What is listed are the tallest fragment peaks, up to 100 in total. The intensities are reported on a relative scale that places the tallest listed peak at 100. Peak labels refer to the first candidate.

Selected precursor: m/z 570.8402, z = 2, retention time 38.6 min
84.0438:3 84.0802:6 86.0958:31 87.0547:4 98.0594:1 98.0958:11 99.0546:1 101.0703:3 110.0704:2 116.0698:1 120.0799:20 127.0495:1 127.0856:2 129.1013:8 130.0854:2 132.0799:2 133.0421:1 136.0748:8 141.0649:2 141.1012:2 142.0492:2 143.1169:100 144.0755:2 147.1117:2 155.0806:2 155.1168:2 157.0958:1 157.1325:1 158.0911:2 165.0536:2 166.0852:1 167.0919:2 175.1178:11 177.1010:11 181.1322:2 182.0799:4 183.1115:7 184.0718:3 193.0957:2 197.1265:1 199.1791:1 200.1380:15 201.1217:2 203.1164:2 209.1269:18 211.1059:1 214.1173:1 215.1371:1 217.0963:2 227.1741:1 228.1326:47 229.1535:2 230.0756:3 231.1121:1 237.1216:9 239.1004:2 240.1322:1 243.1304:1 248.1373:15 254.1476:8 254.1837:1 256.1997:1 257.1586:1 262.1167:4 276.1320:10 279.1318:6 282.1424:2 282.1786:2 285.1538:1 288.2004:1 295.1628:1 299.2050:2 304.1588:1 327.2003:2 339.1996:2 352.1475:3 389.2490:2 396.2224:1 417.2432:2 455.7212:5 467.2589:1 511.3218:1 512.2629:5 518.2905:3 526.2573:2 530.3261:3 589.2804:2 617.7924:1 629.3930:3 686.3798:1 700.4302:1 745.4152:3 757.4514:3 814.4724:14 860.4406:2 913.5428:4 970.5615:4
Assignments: [(84.0438, "Imm-E-H2O"), (86.0958, "Imm-L/I"), (129.1013, "internal GV-CO"), (143.1169, "a1"), (157.0958, "internal GV"), (158.0911, "y1-NH3"), (175.1178, "y1"), (199.1791, "internal LL-CO"), (200.1380, "a2"), (214.1173, "internal GVG"), (215.1371, "internal LE-CO"), (227.1741, "internal LL"), (228.1326, "b2"), (243.1304, "internal LE"), (285.1538, "internal VGGA"), (299.2050, "a3"), (304.1588, "y2"), (327.2003, "b3"), (417.2432, "y3"), (530.3261, "y4"), (629.3930, "y5"), (700.4302, "y6"), (757.4514, "y7"), (814.4724, "y8"), (913.5428, "y9"), (970.5615, "y10")]
Potential peptides:
- (cam)-LGVGGAVLLER (prob. 0.85)
Monoisotopic mass: 1139.6663 Da; Intensity explained: 52%; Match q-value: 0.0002; Precursor neutral mass: 1139.666 Da

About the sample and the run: Enzyme: trypsin. Spectra were acquired by HCD fragmentation.